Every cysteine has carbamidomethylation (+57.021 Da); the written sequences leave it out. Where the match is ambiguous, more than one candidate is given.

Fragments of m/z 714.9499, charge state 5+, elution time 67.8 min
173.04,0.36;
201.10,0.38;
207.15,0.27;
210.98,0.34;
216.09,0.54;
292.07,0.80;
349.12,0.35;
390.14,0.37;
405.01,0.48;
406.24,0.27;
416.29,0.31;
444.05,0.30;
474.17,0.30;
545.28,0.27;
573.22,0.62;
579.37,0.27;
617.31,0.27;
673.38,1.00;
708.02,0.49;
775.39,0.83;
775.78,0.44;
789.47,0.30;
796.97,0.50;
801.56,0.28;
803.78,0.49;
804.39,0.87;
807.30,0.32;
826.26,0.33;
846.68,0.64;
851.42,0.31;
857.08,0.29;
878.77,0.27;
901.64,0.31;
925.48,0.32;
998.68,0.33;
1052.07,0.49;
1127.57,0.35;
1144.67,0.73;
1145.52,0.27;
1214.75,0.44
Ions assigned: 673.38 y(5), 292.07 b(2), 1144.67 y(9), 796.97 y(21)^3, 405.01 b(3), 925.48 y(25)^3, 416.29 y(3), 801.56 y(6), 545.28 y(4), 1145.52 y(9)+i
Interpretation: CMLFSSALVSSHSDNESLGGFSIEDVQKEIKR
Assignment confidence: 90%
Mods: only the fixed ones; Molecular formula: C152H244N42O53S2; Mass error: +0.0 ppm; Bond coverage: 9 of 31; Source protein: PHD finger protein 6 (PHF6, Q8IWS0); Location: 45-76; Species: Homo sapiens; Neutral mass: 3569.713 Da; Order taken from the database: C1-M2, F4-A7, L8-S11, H12-I23, E24-V26, I30-R32

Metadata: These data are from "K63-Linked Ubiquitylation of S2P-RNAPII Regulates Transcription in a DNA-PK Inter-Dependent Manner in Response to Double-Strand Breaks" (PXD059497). Sample: Homo sapiens. Sample conditions: strain: U2OS; material: cell lysate immunoprecipitate; treatment: neocarzinostatin; time: 2 h; antibody: S2P-RNAPII; extract: immunoprecipitation, on-bead digestion. The peptides result from digestion with trypsin. Instrument and fragmentation method: Orbitrap Fusion Lumos, HCD. Fragment masses are of low resolution, good to about 0.5 m/z.